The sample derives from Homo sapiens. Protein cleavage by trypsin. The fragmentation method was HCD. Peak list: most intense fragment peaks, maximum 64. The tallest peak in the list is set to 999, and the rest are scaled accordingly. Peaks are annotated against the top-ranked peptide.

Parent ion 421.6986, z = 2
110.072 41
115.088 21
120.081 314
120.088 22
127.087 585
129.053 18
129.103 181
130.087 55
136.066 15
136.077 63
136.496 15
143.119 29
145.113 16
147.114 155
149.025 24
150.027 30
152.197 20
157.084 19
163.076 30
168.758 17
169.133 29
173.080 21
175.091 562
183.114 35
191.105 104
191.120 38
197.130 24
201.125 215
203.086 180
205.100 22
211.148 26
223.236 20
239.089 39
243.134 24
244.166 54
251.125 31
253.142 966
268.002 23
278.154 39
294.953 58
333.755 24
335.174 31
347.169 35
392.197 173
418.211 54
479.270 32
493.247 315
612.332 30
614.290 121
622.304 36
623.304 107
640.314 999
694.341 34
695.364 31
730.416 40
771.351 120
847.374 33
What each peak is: y6 at 640.314, a2 at 175.091, y5 at 493.247, imm(F) at 120.081, y1-H2O at 129.103, b2 at 203.086, y4 at 392.197, y1 at 147.114, y7 at 771.351, y1-NH3 at 130.087, y2 at 278.154, y6-H2O at 622.304, y3 at 335.174
Ranking:
1. AMFTGGMK (high)
Modified residues: none
Cleavages seen: 7 of 7
Precursor neutral mass: 841.383 Da
Residues the ladder does not order: none